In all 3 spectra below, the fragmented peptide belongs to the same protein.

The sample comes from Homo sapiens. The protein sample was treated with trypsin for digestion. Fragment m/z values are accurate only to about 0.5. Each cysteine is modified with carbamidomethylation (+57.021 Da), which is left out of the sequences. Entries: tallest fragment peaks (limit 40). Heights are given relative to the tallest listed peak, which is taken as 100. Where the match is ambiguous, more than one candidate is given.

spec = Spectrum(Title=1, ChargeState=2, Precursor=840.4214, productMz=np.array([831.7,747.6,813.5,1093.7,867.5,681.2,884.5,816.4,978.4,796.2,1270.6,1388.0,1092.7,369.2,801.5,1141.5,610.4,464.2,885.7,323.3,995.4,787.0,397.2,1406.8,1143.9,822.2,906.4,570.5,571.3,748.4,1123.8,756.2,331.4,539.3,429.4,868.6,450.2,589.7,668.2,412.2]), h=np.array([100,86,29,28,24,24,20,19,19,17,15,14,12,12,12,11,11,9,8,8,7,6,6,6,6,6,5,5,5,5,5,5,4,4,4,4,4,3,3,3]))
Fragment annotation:
* 813.5 = y_7
* 884.5 = y_8
* 1141.5 = y_10
* 1406.8 = y_12
* 747.6 = y_13^2+
* 539.3 = b_5
* 668.2 = b_6
* 867.5 = b_8
* 1092.7 = b_10
* 570.5 = y_5-18
* 995.4 = y_9-17
* 1123.8 = y_10-18
* 796.2 = y_14-18^2+ or b_7
* 831.7 = precursor-18^2+
* 868.6 = b_8 isotope
* 885.7 = y_8 isotope
Candidate peptides:
* ADSHKEQAPKPSEQK - high

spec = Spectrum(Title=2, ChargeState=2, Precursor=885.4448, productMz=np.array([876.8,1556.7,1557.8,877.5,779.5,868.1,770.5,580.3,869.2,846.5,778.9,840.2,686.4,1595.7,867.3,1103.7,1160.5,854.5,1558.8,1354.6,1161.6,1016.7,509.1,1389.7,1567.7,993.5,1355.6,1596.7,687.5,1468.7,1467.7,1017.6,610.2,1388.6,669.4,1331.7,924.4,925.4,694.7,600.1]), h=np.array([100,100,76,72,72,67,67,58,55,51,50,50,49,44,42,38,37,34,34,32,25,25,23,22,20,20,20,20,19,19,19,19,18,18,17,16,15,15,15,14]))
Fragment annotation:
* 686.4 = y_8
* 846.5 = y_9
* 1016.7 = y_11
* 509.1 = y_11^2+
* 1103.7 = y_12
* 1160.5 = y_13
* 1331.7 = y_15
* 1388.6 = y_16
* 694.7 = y_16^2+
* 1556.7 = y_18
* 778.9 = y_18^2+
* 610.2 = b_7
* 924.4 = b_11
* 1354.6 = b_16
* 1467.7 = b_17
* 1595.7 = b_19
* 669.4 = y_8-17
* 1567.7 = a_19
* 876.8 = precursor-18^2+
* 687.5 = y_8 isotope
* 1017.6 = y_11 isotope
* 1161.6 = y_13 isotope
* 1355.6 = b_16 isotope
* 1468.7 = b_17 isotope
* 1557.8 = y_18 isotope
* 1596.7 = b_19 isotope
Candidate peptides:
* GRPAGGNGSGLCGGGVLGAR - high

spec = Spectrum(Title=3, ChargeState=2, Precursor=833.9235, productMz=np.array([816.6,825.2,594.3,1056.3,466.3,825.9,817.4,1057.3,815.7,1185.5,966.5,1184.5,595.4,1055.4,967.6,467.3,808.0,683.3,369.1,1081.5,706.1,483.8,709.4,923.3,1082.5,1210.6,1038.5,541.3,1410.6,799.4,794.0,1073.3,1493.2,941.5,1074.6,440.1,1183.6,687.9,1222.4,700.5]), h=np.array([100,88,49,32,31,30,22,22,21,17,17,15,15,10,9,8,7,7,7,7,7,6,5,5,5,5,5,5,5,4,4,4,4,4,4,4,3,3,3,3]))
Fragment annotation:
* 369.1 = y_3
* 466.3 = y_4
* 594.3 = y_5
* 709.4 = y_6
* 966.5 = y_8
* 483.8 = y_8^2+
* 1081.5 = y_9
* 541.3 = y_9^2+
* 1210.6 = y_10
* 1410.6 = y_12
* 706.1 = y_12^2+
* 1073.3 = b_9
* 440.1 = b_4-17
* 683.3 = b_6-18
* 941.5 = b_8-17
* 1055.4 = b_9-18
* 1056.3 = b_9-17
* 1183.6 = b_10-18
* 1184.5 = b_10-17
* 825.2 = precursor-18^2+
* 825.9 = precursor-17^2+
* 467.3 = y_4 isotope
* 595.4 = y_5 isotope
* 967.6 = y_8 isotope
* 1057.3 = b_9-17 isotope
* 1082.5 = y_9 isotope
Candidate peptides:
* QQSIEDKEDKPPPR - high

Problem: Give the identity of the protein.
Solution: Protein PRRC2B (PRRC2B, Q5JSZ5).